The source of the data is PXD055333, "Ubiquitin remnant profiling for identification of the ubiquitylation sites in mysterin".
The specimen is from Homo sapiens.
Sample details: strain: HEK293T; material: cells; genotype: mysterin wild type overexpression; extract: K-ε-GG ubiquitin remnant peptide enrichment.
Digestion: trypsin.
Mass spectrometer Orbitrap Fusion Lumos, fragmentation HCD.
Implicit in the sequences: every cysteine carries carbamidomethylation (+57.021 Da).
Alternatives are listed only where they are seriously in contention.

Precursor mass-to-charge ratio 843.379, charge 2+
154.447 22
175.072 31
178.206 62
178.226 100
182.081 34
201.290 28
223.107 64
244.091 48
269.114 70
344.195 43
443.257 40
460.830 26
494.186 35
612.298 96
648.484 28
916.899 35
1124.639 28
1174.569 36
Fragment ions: {"y1": 182.08, "y2": 269.11, "y4": 612.30, "y10": 1174.57, "b2": 175.07, "b3-H2O": 244.09, "b5-H2O": 494.19, "internal K[GG]T": 344.20}
Interpretation: SSSYSSSSTTVK[GG]TSY
Est. probability: 90%
Other contenders: none
Chemical formula: C69H108N18O31; Calculated monoisotopic mass: 1684.7428 Da; Matched intensity: 48%; Bonds covered: 5 of 14; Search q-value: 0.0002; Source protein: Proteinase-activated receptor 2 (F2RL1, P55085); Neutral mass: 1684.743 Da